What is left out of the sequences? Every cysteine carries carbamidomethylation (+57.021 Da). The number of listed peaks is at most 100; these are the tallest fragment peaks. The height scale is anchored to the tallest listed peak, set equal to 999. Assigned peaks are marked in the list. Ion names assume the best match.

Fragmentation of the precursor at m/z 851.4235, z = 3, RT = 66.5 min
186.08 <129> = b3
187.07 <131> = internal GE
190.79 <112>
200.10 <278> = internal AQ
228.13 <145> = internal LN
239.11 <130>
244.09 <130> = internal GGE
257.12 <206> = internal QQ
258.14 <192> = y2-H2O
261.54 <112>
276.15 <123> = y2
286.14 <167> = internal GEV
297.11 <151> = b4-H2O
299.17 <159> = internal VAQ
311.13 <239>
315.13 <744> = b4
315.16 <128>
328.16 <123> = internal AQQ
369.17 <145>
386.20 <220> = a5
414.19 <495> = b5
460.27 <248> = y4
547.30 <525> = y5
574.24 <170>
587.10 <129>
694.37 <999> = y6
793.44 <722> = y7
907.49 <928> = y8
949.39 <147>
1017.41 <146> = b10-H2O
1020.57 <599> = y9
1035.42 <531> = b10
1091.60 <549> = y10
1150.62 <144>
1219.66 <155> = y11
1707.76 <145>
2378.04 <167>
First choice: AGGEVFTDEEVAQQALNVFSALEK
Confidence in the match: 99%
Calculated mass: 2551.2442 Da | Error: +1.7 ppm | Matched intensity: 83% | Cleavages seen: 13 of 23 | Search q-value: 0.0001 | Source protein: HEAT repeat-containing protein (TGGT1_229180, S7V226) | Position in protein: 916-939 | Measured neutral mass: 2551.249 Da | Residues the ladder does not order: A1-G3, F6-E10, V11-Q13, A21-L22, E23-K24

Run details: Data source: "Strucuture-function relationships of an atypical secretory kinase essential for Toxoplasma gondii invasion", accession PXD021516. The sample under study is from Toxoplasma gondii GT1. Cleaved with trypsin. Mass spectrometer used: Q Exactive Plus.